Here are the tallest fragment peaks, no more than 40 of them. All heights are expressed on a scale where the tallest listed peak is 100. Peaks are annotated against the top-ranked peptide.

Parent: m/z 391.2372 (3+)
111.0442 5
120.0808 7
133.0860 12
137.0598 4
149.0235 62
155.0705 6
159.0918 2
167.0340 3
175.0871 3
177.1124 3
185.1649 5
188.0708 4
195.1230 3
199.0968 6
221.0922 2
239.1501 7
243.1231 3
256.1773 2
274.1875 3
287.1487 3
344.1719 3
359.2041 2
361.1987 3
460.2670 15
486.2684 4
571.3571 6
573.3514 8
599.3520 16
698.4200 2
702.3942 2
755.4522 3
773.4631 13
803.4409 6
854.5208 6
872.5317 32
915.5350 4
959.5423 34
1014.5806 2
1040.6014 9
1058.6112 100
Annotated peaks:
  159.0918 immonium W
  185.1649 a2+
  256.1773 internal VR
  344.1719 y2-NH3+
  361.1987 y2+
  460.2670 y3+
  486.2684 internal VRTE
  571.3571 a5+
  573.3514 y4+
  599.3520 b5+
  702.3942 y5+
  803.4409 y6+
  959.5423 y7+
  1040.6014 y8-H2O+
  1058.6112 y8+
Sequence: LVRTEIVRW
Confidence: 99%
Alternative assignments: -
Mods: none | Mass error: +2.1 ppm | Share of listed intensity explained: 52%

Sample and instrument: Source organism: Homo sapiens. Recorded for this sample: material: primary tumor tissue (colon); clinical group: colorectal adenocarcinoma; extract: HLA class I peptides (W6/32 immunoprecipitation). Digestion protocol: none (no protease). Instrument: Orbitrap Ascend.